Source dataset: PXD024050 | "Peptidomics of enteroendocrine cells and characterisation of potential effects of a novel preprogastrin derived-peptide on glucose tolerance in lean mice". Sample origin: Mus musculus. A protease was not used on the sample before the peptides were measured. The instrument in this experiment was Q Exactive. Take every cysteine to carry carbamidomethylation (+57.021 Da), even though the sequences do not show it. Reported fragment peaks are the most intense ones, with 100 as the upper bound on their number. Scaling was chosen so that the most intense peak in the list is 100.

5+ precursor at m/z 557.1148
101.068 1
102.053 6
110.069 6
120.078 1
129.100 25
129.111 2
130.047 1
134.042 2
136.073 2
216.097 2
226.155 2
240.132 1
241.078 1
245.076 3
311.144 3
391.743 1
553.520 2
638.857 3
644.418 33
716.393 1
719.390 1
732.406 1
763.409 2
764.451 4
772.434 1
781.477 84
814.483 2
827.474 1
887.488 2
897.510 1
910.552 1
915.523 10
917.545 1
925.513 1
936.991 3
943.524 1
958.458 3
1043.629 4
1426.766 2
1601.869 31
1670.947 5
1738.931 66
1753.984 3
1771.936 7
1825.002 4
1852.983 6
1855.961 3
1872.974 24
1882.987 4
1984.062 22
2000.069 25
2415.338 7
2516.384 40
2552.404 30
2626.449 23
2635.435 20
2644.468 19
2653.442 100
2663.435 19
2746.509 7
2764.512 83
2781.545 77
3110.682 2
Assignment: KTTTRKIVDGRVVSETNDTRVLRH (fairly confident, 90%)
Modified residues: none; Share of listed intensity explained: 53%; Backbone bonds with an ion: 8 of 23; Protein: Keratin, type I cytoskeletal 18 (Krt18, P05784); Residues: 400-423; Species: Mus musculus; Stretches of unproven order: T3-D9, G10-R11, V12-E15, T16-N17, T19-R23
Annotated peaks: 110.069 imm. H, 216.097 int TN, 553.520 precursor-H2O^5, 763.409 y(13)^2, 764.451 y(6)-NH3, 781.477 y(6), 827.474 b(15)-NH3^2, 943.524 b(17)^2, 1043.629 b(9), 1670.947 b(15), 1738.931 y(15), 1753.984 b(16)-H2O, 1984.062 b(18)-NH3, 2552.404 y(22), 2626.449 b(23), 2635.435 y(23)-H2O, 2653.442 y(23), 2781.545 precursor